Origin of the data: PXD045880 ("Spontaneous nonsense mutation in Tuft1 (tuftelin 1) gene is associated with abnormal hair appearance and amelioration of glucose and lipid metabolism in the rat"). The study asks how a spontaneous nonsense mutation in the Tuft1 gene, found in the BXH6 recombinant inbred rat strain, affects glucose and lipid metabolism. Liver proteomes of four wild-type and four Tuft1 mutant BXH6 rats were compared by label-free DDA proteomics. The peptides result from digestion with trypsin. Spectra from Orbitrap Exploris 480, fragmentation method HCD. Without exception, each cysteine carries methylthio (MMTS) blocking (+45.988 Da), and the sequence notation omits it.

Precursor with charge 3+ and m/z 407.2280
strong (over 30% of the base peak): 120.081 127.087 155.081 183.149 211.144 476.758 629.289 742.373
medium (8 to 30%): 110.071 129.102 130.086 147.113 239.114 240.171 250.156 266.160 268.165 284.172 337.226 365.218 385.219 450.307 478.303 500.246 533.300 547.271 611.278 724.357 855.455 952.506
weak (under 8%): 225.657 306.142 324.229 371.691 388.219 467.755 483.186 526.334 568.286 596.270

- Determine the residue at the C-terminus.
  That is lysine (K).

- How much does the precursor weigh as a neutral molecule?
  Taking the proton mass 1.00728 off the m/z and then multiplying by 3 gives 1218.662 Da.

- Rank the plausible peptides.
  - GPLPIIEDTHK (0.99)

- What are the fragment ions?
  110.071 imm(H), 127.087 a2, 129.102 y1-H2O, 130.086 y1-NH3, 147.113 y1, 155.081 b2, 183.149 PL-CO internal, 211.144 PL internal, 239.114 TH internal, 240.171 a3, 250.156 b3-H2O, 266.160 y2-H2O, 268.165 b3, 284.172 y2, 306.142 y5-H2O++, 324.229 LPI internal, 337.226 a4, 365.218 b4, 371.691 y6++, 385.219 y3, 388.219 y10+++, 450.307 a5, 467.755 y8-H2O++, 476.758 y8++, 478.303 b5, 483.186 EDTH internal, 500.246 y4, 533.300 y9++, 611.278 y5-H2O, 629.289 y5, 724.357 y6-H2O, 742.373 y6, 855.455 y7, 952.506 y8